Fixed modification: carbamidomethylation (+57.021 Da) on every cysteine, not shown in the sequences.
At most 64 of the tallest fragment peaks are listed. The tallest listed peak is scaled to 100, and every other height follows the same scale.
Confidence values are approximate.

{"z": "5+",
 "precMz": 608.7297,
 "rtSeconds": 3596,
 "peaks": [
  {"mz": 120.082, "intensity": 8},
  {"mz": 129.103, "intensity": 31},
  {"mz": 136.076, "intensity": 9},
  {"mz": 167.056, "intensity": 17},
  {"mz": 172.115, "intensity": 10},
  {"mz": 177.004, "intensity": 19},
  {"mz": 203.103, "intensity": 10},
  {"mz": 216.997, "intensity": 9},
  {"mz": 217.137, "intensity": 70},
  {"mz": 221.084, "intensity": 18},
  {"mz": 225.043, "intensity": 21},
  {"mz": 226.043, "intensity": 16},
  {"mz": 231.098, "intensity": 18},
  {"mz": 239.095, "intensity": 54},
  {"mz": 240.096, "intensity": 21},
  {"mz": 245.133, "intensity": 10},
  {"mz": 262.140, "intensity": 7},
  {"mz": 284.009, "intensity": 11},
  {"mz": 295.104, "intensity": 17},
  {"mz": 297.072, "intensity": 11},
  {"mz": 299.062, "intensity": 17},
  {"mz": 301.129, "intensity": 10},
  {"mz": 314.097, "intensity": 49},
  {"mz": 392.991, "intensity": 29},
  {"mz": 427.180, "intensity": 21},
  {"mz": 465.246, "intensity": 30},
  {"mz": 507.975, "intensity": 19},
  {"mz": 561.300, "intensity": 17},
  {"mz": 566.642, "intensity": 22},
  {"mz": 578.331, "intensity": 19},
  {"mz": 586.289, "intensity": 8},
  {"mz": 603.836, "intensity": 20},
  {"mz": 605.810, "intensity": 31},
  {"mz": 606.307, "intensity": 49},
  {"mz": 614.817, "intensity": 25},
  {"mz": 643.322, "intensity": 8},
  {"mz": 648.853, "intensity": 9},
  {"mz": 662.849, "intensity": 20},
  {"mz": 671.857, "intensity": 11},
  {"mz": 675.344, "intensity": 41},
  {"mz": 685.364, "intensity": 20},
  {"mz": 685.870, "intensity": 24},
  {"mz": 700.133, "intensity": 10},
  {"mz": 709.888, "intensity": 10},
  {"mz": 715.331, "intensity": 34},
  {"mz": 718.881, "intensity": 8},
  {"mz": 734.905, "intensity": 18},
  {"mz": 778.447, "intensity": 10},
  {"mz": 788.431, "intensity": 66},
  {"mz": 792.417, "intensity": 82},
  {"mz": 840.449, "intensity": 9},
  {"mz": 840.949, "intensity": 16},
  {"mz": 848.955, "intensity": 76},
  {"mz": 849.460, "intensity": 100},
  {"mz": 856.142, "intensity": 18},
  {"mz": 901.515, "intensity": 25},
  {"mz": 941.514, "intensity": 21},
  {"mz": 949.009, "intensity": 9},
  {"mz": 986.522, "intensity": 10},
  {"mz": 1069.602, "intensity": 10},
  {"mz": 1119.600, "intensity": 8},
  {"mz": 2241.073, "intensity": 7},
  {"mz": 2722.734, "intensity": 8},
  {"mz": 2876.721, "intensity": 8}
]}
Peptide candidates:
1) MLTELEKALNSIIDVYHKYSLIKGNF (prob. 90%)
Modified residues: none
Molecular formula: C140H223N33O40S
Calculated mass: 3038.6151 Da
Error: -1.0 ppm
Precursor neutral mass: 3038.612 Da
Fragment matches: y4 465.246 | y5 578.331 | y7 778.447 | y8 941.514 | y9 1069.602 | y10^2 603.836 | y11^2 685.364 | y12^2 734.905 | y13^2 792.417 | y14^2 848.955 | y16^2 949.009 | b2 245.133 | y5-17 561.300 | y14-17^2 840.449 | a2 217.137 | imm(F) 120.082 | imm(Y) 136.076 | y11^2 13C 685.870 | y14-17^2 13C 840.949 | y14^2 13C 849.460

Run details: The sample was prepared from Homo sapiens. For these spectra the fragmentation method was HCD.